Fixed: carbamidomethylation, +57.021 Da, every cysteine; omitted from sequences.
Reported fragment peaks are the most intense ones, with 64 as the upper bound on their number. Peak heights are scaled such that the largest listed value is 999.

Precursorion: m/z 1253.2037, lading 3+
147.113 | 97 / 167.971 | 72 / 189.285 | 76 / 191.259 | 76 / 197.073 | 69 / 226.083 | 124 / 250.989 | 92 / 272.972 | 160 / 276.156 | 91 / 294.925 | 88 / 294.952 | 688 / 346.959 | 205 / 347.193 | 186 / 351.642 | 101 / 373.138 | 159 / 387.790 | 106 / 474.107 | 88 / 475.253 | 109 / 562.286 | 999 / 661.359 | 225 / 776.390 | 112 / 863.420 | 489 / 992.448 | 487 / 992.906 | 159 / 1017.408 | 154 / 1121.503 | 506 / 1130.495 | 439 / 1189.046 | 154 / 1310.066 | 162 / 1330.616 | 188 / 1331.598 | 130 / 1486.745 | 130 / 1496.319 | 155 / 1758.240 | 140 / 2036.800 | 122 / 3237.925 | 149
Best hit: NQEKESDDALTVNEETSEENNQMEESDVSQAEK picked at isotope +1
Conf.: likely
Could also be: NQEKESDDALTVNEETSEENN(+0.98)QMEESDVSQAEK - long shot; NQEKESDDALTVNEETSEEN(+0.98)NQMEESDVSQAEK - long shot; NQEKESDDALTVN(+0.98)EETSEENNQMEESDVSQAEK - long shot
Species: Homo sapiens; Neutral mass: 3756.589 Da (M+1 peak)
Assigned peaks, assuming the first: 147.113 = y1 | 276.156 = y2 | 347.193 = y3 | 475.253 = y4 | 562.286 = y5 | 661.359 = y6 | 776.390 = y7 | 863.420 = y8 | 992.448 = y9 | 1121.503 = y10 | 1017.408 = b9 | 1130.495 = b10 | 1330.616 = b12 | 226.083 = b2-NH3 | 373.138 = int. NEE

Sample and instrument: This sample is of Homo sapiens origin. For digestion, trypsin was used. Note that fragmentation was by HCD.